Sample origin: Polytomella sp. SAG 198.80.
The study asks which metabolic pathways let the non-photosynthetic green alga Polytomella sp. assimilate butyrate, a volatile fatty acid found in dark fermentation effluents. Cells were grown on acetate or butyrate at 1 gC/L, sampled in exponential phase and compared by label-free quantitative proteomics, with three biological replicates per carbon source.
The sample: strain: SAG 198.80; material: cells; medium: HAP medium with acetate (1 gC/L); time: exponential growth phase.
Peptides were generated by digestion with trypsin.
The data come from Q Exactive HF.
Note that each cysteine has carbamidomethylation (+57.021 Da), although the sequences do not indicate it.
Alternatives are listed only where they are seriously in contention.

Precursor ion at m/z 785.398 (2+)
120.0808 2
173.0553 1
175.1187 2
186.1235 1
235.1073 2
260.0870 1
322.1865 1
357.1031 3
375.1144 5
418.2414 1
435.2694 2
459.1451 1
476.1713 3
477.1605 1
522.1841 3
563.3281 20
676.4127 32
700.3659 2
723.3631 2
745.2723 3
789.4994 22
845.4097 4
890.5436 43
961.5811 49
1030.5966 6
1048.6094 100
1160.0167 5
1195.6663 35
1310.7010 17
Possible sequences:
* N[Deamidated]GSDFSATILGALFR (confidence 0.98)
Modified residues: deamidation on N1 | Calculated monoisotopic mass: 1568.7835 Da | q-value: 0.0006 | Residues whose order the peaks leave open: N1-G2, G11-A12
Interpreted peaks:
| m/z | ion |
|---|---|
| 120.08 | immonium F |
| 173.06 | b2 |
| 175.12 | y1 |
| 235.11 | FS internal |
| 260.09 | b3 |
| 322.19 | y2 |
| 357.10 | b4-H2O |
| 375.11 | b4 |
| 418.24 | y3-NH3 |
| 435.27 | y3 |
| 522.18 | b5 |
| 563.33 | y5 |
| 676.41 | y6 |
| 789.50 | y7 |
| 890.54 | y8 |
| 961.58 | y9 |
| 1030.60 | y10-H2O |
| 1048.61 | y10 |
| 1310.70 | y12 |